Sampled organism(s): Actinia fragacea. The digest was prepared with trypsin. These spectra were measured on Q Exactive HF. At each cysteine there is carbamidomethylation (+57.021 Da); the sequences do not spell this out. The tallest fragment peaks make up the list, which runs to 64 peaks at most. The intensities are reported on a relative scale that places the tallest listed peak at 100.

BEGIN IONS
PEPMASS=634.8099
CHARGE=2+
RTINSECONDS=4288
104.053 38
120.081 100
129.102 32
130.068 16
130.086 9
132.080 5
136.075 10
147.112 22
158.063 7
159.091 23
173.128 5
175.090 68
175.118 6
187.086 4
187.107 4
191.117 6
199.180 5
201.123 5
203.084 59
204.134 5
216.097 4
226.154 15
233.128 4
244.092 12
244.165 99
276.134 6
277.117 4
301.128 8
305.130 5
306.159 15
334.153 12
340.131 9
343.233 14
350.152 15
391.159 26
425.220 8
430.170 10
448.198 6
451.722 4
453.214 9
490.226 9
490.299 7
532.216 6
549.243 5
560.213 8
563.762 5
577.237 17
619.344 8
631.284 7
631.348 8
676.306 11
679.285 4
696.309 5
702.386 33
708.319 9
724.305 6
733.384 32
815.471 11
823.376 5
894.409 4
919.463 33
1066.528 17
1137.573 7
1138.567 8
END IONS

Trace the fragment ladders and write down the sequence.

Taking the precursor at m/z 634.8099 with its charge of 2+, we get a neutral mass of 1267.605 Da.

Take water plus a proton (19.018) as the start and read the y series from the C-terminus:
y1 147.112: +128.094 = K
y2 244.165: +97.053 = P
y3 343.233: +99.068 = V
y4 490.299: +147.066 = F
y5 619.344: +129.045 = E
y6 733.384: +114.040 = N
y7 919.463: +186.079 = W
y8 1066.528: +147.065 = F
y9 1137.573: +71.045 = A
Last y ion to whole peptide (MH+): 131.04 = M

b ions: N-terminus first, starting mass one proton (1.007):
b2 203.084: +202.077 = a gap that could be A + M, or D + S, or T + T
b3 350.152: +147.068 = F

The peptide assignment is MAFWNEFVPK, for which the calculated mass is 1267.606 Da.

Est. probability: 0.99
Peak identities: {"104.053": "immonium M", "120.081": "immonium F", "129.102": "y1-H2O", "130.086": "y1-NH3", "147.112": "y1", "159.091": "immonium W", "175.090": "a2", "203.084": "b2", "216.097": "internal-NE-CO", "226.154": "y2-H2O", "244.092": "internal-NE", "244.165": "y2", "277.117": "internal-EF", "301.128": "internal-WN", "306.159": "internal-FW-CO", "334.153": "internal-FW", "343.233": "y3", "350.152": "b3", "391.159": "internal-NEF", "430.170": "internal-WNE", "448.198": "internal-FWN", "451.722": "y7-NH3^2", "490.226": "internal-NEFV", "490.299": "y4", "577.237": "internal-FWNE", "619.344": "y5", "733.384": "y6", "919.463": "y7", "1066.528": "y8", "1137.573": "y9", "1138.567": "y9 iso1"}